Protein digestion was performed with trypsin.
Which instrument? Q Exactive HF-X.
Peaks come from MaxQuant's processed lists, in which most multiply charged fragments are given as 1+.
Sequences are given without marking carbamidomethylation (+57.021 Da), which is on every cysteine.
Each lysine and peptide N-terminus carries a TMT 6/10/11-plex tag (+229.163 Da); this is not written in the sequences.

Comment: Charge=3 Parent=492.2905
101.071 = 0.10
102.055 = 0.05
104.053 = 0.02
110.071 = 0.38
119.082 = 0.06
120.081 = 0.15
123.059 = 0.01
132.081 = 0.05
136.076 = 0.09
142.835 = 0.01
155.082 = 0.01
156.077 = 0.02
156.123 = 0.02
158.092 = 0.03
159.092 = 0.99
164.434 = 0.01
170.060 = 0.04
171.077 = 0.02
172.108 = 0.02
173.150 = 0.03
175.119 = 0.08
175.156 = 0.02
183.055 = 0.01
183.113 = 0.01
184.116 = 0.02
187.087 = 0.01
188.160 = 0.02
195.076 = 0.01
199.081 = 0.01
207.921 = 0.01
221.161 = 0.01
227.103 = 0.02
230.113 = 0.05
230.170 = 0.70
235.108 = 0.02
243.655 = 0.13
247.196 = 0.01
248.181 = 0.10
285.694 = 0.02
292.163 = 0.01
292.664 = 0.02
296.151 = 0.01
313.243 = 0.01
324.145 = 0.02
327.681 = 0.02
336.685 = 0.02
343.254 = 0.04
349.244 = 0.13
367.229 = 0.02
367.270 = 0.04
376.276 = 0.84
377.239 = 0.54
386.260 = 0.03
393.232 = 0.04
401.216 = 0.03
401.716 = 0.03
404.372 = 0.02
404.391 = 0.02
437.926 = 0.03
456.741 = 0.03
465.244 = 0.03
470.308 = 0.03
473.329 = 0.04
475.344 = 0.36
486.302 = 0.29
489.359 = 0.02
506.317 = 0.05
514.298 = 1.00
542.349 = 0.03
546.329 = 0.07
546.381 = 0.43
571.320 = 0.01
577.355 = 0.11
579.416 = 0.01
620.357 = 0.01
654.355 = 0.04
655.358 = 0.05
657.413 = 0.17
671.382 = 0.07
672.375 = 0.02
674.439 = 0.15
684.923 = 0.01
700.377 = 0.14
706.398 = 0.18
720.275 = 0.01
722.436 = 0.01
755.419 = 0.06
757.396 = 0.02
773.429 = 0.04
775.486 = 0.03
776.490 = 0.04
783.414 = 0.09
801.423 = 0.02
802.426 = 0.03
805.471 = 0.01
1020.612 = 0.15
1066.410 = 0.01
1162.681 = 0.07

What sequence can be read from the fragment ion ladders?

The precursor ion (m/z 492.2905, charge 3+) has a neutral mass of 1473.850 Da.

y series (read from the C-terminus; start 19.018, water plus a proton):
y1 376.276: +357.258 = K(+229.16)
y2 475.344: +99.068 = V
y3 546.381: +71.037 = A
y4 674.439: +128.058 = Q
y5 775.486: +101.047 = T
Last y -> MH+ (whole peptide): 699.37 = a gap (residues unknown)

In the b series, reading runs from the N-terminus and begins at a proton (1.007):
b1 377.239: +376.232 = F with the terminal +229.16
b2 514.298: +137.059 = H
b3 700.377: +186.079 = W
b4 801.423: +101.046 = T

With a calculated mass of 1473.850 Da, FHWTQAVK is the matched peptide.

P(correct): 0.99
Ions assigned: imm Q 101.071, imm H 110.071, imm F 120.081, imm W 159.092, int TQ 230.113, intact tag 230.170, int HW-CO 296.151, int HW 324.145, a1 349.244, y1 376.276, b1 377.239, b4(2+) 401.216, b4(2+)+i 401.716, b5(2+) 465.244, y2 475.344, a2 486.302, b2 514.298, y3 546.381, y4-NH3 657.413, y4 674.439, b3 700.377, a4 773.429, y5 775.486, b4-H2O 783.414, b4 801.423